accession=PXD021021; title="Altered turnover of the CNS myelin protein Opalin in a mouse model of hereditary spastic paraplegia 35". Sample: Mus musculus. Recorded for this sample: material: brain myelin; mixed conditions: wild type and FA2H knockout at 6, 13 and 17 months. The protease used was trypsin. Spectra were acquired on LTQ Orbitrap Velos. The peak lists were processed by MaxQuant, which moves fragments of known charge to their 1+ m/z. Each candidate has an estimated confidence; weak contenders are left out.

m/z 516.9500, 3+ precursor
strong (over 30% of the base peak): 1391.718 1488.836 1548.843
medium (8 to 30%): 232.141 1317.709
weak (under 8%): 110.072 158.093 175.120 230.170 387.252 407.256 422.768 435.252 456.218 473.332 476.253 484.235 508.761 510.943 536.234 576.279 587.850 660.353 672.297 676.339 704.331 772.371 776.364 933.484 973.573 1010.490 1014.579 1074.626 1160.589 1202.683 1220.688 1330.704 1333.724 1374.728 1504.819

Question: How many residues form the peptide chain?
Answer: Residue count: 10.

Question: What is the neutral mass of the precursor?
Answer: Subtract 1.00728 from the m/z and multiply the result by 3: 1547.828 Da.

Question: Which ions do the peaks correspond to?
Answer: [(158.093, "y1-NH3"), (175.120, "y1"), (230.170, "whole tag"), (232.141, "y2"), (387.252, "b3^2+"), (422.768, "b4^2+"), (510.943, "p-H2O^3+"), (576.279, "y5"), (776.364, "y7"), (973.573, "b5"), (1074.626, "b6"), (1202.683, "b7"), (1317.709, "b8"), (1374.728, "b9"), (1548.843, "p")]

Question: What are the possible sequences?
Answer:
#1 [+229.1629]-GK[+229.1629]EAETQDGR: firm

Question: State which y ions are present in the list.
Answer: y1, y2, y5 and y7.

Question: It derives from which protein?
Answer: Periaxin (Prx, O55103), residues 1017 to 1026.

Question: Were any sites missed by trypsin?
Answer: 1 missed, following K2.